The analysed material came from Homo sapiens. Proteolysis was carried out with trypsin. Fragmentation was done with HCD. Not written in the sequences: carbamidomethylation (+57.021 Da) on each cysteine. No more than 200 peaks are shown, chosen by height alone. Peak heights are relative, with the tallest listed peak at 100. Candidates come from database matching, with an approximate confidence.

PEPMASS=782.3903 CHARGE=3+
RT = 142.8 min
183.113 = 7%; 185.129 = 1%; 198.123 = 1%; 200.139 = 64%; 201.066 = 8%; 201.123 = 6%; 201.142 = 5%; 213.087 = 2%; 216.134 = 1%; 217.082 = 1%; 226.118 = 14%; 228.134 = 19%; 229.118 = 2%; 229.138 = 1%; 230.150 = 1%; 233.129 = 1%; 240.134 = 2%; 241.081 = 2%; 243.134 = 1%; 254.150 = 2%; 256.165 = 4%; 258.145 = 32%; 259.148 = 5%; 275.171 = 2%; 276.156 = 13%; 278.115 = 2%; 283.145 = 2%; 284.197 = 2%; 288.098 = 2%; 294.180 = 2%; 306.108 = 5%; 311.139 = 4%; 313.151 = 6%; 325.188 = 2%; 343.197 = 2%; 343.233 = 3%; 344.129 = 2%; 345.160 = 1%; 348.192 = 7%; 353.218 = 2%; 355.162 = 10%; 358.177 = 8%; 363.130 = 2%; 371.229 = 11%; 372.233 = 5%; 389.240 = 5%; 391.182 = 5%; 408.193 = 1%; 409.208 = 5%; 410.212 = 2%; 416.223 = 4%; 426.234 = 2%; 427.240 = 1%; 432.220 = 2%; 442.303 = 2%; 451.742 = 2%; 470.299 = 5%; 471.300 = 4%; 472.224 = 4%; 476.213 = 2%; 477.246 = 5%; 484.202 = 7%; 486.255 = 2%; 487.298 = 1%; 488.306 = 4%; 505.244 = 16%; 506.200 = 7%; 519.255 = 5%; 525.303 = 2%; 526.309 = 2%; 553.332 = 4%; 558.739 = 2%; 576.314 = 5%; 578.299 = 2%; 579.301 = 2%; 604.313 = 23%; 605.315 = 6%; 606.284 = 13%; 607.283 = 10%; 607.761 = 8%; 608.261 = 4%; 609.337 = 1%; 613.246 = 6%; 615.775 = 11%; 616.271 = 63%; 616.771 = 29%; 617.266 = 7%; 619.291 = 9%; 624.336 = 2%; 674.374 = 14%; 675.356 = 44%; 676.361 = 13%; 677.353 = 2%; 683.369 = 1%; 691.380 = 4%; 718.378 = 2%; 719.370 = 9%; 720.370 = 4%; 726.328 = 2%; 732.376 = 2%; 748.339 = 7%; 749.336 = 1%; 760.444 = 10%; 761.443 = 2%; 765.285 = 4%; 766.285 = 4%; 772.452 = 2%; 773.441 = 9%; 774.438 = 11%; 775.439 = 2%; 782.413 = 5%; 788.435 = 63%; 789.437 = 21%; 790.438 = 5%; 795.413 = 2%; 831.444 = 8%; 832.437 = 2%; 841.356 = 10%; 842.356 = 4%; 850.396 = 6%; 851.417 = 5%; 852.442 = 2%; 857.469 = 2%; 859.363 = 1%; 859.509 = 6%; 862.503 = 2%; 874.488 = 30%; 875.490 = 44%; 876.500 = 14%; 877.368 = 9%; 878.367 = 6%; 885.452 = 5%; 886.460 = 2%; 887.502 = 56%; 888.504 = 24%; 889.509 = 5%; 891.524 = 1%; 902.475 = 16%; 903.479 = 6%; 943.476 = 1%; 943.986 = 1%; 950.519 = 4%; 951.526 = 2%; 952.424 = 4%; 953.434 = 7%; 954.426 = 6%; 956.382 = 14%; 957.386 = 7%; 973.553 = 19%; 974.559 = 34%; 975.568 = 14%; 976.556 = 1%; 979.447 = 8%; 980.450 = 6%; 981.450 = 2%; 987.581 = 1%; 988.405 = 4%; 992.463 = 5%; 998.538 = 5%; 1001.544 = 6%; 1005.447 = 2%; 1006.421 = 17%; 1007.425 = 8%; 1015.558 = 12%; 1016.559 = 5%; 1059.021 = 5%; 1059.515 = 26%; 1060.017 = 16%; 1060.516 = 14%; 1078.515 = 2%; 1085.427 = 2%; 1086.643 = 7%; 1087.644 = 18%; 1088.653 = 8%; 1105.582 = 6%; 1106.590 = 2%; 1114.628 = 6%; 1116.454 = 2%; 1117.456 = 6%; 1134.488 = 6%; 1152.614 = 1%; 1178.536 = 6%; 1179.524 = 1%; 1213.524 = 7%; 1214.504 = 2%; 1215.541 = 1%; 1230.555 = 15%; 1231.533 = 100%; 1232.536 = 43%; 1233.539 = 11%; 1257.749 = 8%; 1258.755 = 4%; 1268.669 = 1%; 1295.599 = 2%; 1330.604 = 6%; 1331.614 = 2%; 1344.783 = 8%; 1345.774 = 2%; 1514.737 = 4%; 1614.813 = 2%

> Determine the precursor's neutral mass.
The expression (m/z − 1.00728) × 3 evaluates to 2344.149 Da.

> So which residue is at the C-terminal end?
K = lysine.

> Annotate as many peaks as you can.
1231.533 y10, 200.139 a2, 616.271 y10(2+), 1232.536 y10 isotope, 258.145 y2-18, 874.488 a8, 616.771 y10(2+) isotope, 1059.515 y18(2+), 604.313 PPYFV internal, 228.134 b2, 1006.421 y8, 1060.017 y18(2+) isotope, 902.475 b8, 505.244 PPYF internal, 1060.516 y18(2+) 2nd isotope, 276.156 y2, 1015.558 b9, 1233.539 y10 2nd isotope, 355.162 PQE internal, 877.368 y7, 619.291 y5, 358.177 PPY internal, 607.761 y10-17(2+), 1007.425 y8 isotope, 831.444 b7, 748.339 y6, 506.200 y4, 484.202 PQEE internal, 1213.524 y10-18, 903.479 b8 isotope, 878.367 y7 isotope, 605.315 PPYFV internal isotope, 1134.488 y9, 613.246 PQEEE internal, 1114.628 b10, 1330.604 y11, 1117.456 y9-17, 259.148 y2-18 isotope, 885.452 b8-17, 391.182 y3, 201.142 a2 isotope, 998.538 b9-17, 1016.559 b9 isotope, 988.405 y8-18, 691.380 PYFVAL internal, 608.261 y10-17(2+) isotope, 1514.737 y13, 726.328 PQEEEL internal, 732.376 b6, 578.299 PYFVA internal, 1331.614 y11 isotope, 1214.504 y10-17, 558.739 y9-18(2+), 1116.454 y9-18, 284.197 VAL internal, 886.460 b8-17 isotope, 325.188 b3, 579.301 PYFVA internal isotope, 859.363 y7-18, 749.336 y6 isotope, 408.193 PYF internal, 229.138 b2 isotope

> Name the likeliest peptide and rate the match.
{"NIPPYFVALVPQEEELDDQ[+0.9840]K": "99%"}

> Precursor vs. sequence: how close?
theoretical_mz=782.3898; error=+0.7 ppm.

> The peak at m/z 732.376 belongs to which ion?
The annotation at m/z 732.376 is b6, which stands for the first 6 residues (NIPPYF), charge 1+.

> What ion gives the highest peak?
m/z: 1231.533 | Ion: y10 | Description: the last 10 residues (PQEEELDDQK), charge 1+